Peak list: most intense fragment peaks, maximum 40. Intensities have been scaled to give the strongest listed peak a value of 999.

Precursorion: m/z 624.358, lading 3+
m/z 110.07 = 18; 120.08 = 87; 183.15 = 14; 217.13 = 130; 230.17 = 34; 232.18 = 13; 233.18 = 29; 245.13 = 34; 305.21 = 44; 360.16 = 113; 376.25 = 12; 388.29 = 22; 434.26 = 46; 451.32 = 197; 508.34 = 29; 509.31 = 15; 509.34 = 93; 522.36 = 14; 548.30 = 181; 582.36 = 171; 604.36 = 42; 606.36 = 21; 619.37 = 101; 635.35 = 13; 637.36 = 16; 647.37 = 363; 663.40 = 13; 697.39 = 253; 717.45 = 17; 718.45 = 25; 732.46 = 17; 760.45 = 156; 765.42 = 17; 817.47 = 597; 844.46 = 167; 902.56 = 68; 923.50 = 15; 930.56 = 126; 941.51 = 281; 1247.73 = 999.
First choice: [+304.2071]-ENVLGLPFDMK[+304.2071]
Match probability: 99%
Formula: C73[13C]14H141N15[15N]4O23S
Theoretical neutral mass: 1870.0520 Da
Backbone bonds with an ion: 10 of 10
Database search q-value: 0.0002
Protein match: Platelet-activating factor acetylhydrolase (Pla2g7, A0A8I6GE94)
Residues: 262-272
Organism: Rattus norvegicus
Observed mass: 1870.052 Da
Order taken from the database: none
Interpreted peaks:
120.08  immonium F
217.13  int PF-CO
245.13  int PF
305.21  intact tag
360.16  int PFD
434.26  b1
451.32  y1
548.30  b2
582.36  y2
619.37  a3
647.37  b3
697.39  y3
732.46  a4
760.45  b4
817.47  b5
844.46  y4
902.56  a6
923.50  y5-H2O
930.56  b6
941.51  y5

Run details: The origin of the sample is Rattus norvegicus. Protease: trypsin. The peptides were measured on Q Exactive HF.